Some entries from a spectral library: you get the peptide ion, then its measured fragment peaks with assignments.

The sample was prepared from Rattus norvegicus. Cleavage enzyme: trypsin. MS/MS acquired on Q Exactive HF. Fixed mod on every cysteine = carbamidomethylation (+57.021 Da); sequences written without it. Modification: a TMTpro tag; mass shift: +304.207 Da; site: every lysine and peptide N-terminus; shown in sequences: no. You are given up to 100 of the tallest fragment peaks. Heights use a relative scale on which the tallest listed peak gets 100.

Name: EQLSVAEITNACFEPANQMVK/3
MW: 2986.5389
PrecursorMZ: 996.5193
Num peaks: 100
120.0806 7 F immonium
138.0547 2
141.1021 4 PA-CO internal
169.0970 5 PA internal
186.0871 3 NA internal
197.1283 2 IT-H2O internal
201.0867 7 AE internal
215.1389 3 IT internal
216.0976 5 TN internal
230.1700 3
232.0748 3 AC internal
233.1802 2
243.1085 5 NQ internal
255.1085 2
277.1180 4 FE internal
280.1109 7 CF-CO internal
283.1399 9 PAN internal
287.1343 8 TNA internal
300.1665 4
305.2141 4 cleaved tag
308.1060 5 CF internal
308.1603 2
326.1707 3
339.1292 2
346.1176 3 NAC internal
356.1560 2
374.1498 2 NQM internal
379.1430 2 ACF internal
388.2882 3
394.1716 4
397.2073 3
400.2187 3 ITNA internal
411.1983 11 PANQ internal
434.2566 8 b1+
437.1488 8 CFE internal
449.2138 2
450.3164 2
451.3195 55 y1+
466.2401 2
508.1859 2 ACFE internal
522.2308 3
525.2115 3
529.2613 2
542.2388 6 PANQM internal
550.3880 40 y2+
562.3152 13 b2+
600.2986 2
624.2797 2
641.3073 4 PANQMV internal
647.4044 3 a3+
675.3994 25 b3+
681.4284 34 y3+
691.4135 2
734.4366 2 a4+
744.4207 29 b4-H2O+
762.4314 41 b4+
787.4111 2
791.4766 2 y4-H2O+
792.4600 6 y4-NH3+
809.4868 14 y4+
815.4941 2
833.5052 6 a5+
843.4886 41 b5-H2O+
861.4998 53 b5+
888.4885 2
906.5032 4 y5-NH3+
914.5233 2 b6-H2O+
923.5290 16 y5+
932.5366 63 b6+
935.4963 2
994.5665 7 y6+
1005.5354 6
1033.5844 5 a7+
1043.5631 3 b7-H2O+
1061.5792 95 b7+
1073.6082 2
1074.5939 15 y7-NH3+
1091.6196 100 y7+
1146.6696 3 a8+
1156.6532 2 b8-H2O+
1174.6632 38 b8+
1202.6484 6 y8-H2O+
1220.6626 11 y8+
1257.7010 12 b9-H2O+
1275.7112 25 b9+
1367.7317 7 y9+
1371.7404 3 b10-H2O+
1389.7529 9 b10+
1442.7751 8 b11-H2O+
1460.7909 53 b11+
1510.7413 2 y10-NH3+
1512.7878 3
1527.7611 5 y10+
1575.8044 2
1598.7983 2 y11+
1603.7932 4 b12-NH3+
1620.8221 2 b12+
1631.8578 2
1879.9021 3 b14-NH3+
1896.9331 3 b14+
Probability: 99%